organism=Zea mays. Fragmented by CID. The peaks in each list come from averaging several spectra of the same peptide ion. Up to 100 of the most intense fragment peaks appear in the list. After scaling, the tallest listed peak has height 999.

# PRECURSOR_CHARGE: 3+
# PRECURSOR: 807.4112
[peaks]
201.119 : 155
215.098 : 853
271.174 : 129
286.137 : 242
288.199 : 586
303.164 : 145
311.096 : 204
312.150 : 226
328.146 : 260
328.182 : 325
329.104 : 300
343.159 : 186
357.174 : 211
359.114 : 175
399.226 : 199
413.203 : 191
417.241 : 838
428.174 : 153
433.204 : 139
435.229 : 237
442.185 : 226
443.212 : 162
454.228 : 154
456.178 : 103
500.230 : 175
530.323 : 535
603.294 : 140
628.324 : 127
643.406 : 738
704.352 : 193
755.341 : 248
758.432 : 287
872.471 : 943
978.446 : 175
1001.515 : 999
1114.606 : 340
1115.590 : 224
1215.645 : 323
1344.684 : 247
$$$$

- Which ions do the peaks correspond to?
  * 288.20 = y2+ +LR
* 417.24 = y3+ +E
* 530.32 = y4+ +L
* 643.41 = y5+ +L
* 758.43 = y6+ +D
* 872.47 = y7+ +N
* 1001.52 = y8+ +E
* 1114.61 = y9+ +L
* 1215.65 = y10+ +T
* 1344.68 = y11+ +E
* 215.10 = b2+ +DV
* 328.18 = b3+ +L
* 443.21 = b4+ +D
* 500.23 = b5+ +G
* 271.17 = y2-NH3+
* 399.23 = y3-H2O+
* 755.34 = b8-H2O+
* 286.14 = int LDG
* 343.16 = int NDL
* 357.17 = int LEN
* 359.11 = int END
* 433.20 = int GFVE

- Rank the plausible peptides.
  DVLDGSSVGFVETLENDLLELR
Probability correct: 0.99

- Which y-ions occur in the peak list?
  y2, y3, y4, y5, y6, y7, y8, y9, y10 and y11.

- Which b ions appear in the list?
  b2, b3, b4 and b5.

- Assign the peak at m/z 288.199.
  m/z 288.199 represents y2+, namely the last 2 residues (LR), charge 1+.

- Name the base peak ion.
  The peak at m/z 1001.515 is y8+: the last 8 residues (ENDLLELR), charge 1+.